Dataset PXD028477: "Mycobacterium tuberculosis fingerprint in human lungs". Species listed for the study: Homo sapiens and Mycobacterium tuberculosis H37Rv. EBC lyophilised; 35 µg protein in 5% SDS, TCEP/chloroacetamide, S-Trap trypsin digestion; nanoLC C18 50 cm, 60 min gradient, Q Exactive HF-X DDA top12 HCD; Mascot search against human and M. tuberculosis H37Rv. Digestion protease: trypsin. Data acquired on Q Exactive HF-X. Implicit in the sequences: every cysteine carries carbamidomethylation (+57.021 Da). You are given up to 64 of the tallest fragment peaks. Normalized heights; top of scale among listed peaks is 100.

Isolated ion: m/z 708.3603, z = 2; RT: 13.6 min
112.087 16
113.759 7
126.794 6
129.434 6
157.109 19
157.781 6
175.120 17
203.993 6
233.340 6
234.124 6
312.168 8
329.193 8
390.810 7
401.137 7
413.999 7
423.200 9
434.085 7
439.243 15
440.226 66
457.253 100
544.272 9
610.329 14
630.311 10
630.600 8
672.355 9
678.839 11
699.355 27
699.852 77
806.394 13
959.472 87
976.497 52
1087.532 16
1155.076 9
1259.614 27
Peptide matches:
1. RPADAVPHDQPGR (confidence 0.99)
PTMs: none
Elemental formula: C59H94N22O19
Calculated mass: 1414.7066 Da
Precursor error: -0.4 ppm
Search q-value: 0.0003
Residues the ladder does not order: P2-D4, A5-V6, P7-D9, P11-G12
Fragment matches: 175.120 -> y1 | 329.193 -> y3 | 457.253 -> y4 | 806.394 -> y7 | 976.497 -> y9 | 1259.614 -> y12 | 630.311 -> y12++ | 440.226 -> b4 | 610.329 -> b6 | 959.472 -> b9 | 1087.532 -> b10 | 544.272 -> b10++ | 157.109 -> y1-H2O | 312.168 -> y3-NH3 | 439.243 -> y4-H2O | 423.200 -> b4-NH3 | 699.355 -> parent-H2O++ | 699.852 -> parent-NH3++ | 112.087 -> immonium R-NH3